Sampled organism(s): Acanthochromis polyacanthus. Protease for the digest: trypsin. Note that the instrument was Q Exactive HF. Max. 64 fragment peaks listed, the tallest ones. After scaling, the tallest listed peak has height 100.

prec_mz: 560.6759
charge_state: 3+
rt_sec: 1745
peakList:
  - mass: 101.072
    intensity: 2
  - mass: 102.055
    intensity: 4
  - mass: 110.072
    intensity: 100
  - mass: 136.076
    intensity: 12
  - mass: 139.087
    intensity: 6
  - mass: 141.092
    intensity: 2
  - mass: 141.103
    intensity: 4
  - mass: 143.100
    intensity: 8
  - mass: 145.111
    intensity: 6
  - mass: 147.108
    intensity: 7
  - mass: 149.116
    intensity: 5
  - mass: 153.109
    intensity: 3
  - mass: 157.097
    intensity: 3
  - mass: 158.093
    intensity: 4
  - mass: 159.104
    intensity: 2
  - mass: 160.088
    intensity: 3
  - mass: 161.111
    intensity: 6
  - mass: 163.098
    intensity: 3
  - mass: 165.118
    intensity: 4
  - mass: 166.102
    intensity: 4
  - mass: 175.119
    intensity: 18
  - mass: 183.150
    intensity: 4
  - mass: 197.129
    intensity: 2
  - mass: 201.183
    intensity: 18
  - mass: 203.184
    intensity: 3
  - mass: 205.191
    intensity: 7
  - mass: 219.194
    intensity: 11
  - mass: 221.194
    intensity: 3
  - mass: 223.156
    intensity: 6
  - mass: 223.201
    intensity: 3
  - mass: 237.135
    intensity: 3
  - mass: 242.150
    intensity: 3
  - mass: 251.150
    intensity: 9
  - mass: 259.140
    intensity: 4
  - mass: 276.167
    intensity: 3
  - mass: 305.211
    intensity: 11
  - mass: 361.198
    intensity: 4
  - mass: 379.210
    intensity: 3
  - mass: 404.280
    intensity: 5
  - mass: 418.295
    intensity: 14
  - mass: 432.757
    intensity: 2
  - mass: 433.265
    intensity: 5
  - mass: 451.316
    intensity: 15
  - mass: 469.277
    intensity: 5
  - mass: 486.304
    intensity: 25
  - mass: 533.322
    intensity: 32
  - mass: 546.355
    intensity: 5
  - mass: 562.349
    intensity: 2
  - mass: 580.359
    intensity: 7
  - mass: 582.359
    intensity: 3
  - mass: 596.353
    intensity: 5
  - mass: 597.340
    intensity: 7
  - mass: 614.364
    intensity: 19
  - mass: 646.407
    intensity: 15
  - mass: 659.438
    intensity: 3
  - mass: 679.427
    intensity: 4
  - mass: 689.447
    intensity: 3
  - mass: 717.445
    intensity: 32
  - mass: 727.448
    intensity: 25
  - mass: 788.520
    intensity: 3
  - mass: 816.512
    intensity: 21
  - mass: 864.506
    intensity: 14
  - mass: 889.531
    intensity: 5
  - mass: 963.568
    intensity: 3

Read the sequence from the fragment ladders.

The precursor sits at m/z 560.6759 with charge 3+, so the neutral mass is 1679.006 Da.

In the y series, reading runs from the C-terminus and begins at water plus a proton (19.018):
y1 175.119: +156.101 = R
y2 276.167: +101.048 = T
y4 486.304: +210.137 = perhaps L/I + P (order unknown)
y5 614.364: +128.060 = Q
y6 727.448: +113.084 = L/I
y7 864.506: +137.058 = H
y8 963.568: +99.062 = V
From the end of the y ladder to the whole peptide (MH+): 716.45 = an unresolved gap

b series from the N-terminal end, starting value H+ (1.007):
b1 418.295: +417.288 = L/I with the terminal +304.21
b2 533.322: +115.027 = D
b3 646.407: +113.085 = L/I
b4 717.445: +71.038 = A
b5 816.512: +99.067 = V

These singly charged ions give only part of the sequence: (+304.21)-LDLAVHLQ[210.137 Da]TR. Each L may be isoleucine.

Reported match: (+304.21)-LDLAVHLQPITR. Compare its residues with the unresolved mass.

210.137 = PI (calculated 210.137)
Total: 1679.004 Da calculated, 1679.006 Da from the precursor.

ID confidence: 0.99
Fragment ions: y1+ 175.12, y2+ 276.17, y4+ 486.30, y5+ 614.36, y6+ 727.45, y7+ 864.51, y7++ 432.76, y8+ 963.57, b1+ 418.30, b2+ 533.32, b3+ 646.41, b4+ 717.45, b5+ 816.51, y1-NH3+ 158.09, y2-NH3+ 259.14, y4-NH3+ 469.28, y5-H2O+ 596.35, y5-NH3+ 597.34, a4+ 689.45, a5+ 788.52, internal-HL-CO 223.16, internal-VH 237.14, internal-LQ 242.15, internal-HL 251.15, internal-HLQ 379.21, imm(Q) 101.07, imm(H) 110.07, whole tag 305.21